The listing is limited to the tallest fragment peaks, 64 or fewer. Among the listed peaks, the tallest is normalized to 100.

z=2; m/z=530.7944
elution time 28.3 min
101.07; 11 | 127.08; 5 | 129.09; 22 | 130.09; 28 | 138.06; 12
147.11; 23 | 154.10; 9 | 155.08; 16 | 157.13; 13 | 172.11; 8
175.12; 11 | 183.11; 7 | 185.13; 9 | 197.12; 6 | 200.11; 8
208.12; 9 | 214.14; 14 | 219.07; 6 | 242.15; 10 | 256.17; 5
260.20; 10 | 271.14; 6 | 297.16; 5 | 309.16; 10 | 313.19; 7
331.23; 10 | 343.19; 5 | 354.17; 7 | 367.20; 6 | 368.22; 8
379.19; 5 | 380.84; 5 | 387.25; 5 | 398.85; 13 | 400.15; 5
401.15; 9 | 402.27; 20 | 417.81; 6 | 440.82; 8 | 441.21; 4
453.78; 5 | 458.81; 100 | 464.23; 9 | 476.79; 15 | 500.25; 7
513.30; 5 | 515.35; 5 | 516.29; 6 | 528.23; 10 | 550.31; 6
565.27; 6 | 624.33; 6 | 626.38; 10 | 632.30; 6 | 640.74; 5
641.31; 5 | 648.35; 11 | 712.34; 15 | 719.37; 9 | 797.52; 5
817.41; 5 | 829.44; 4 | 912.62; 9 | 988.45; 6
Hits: {"QAAM[+15.9949]QIAALK": 0.99}
Chemical formula: C45H81N13O14S
Theoretical neutral mass: 1059.5747 Da
Backbone bonds with an ion: 6 of 9
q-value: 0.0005
Protein: Elongation factor Ts (tsf, Q8NP02)
Species: Corynebacterium glutamicum
Labelled peaks:
m/z 130.09: y1-NH3+
m/z 147.11: y1+
m/z 402.27: y4+
m/z 712.34: b7-H2O+
m/z 101.07: a1+
m/z 260.20: y2+
m/z 626.38: y6-NH3+
m/z 331.23: y3+
m/z 528.23: b5-H2O+
m/z 401.15: b4-NH3+
m/z 172.11: a2+
m/z 271.14: b3+
m/z 641.31: b6-H2O+
m/z 515.35: y5+

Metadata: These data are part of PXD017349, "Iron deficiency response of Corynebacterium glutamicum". Organism of origin: Corynebacterium glutamicum ATCC 13032. Recorded for this sample: strain: ATCC 13032; genotype: wild type; material: cells; medium: glucose minimal medium; time: late exponential phase; treatment: regular iron; dose: 36 µM iron. The peptides result from digestion with trypsin. Instrument: TripleTOF 6600.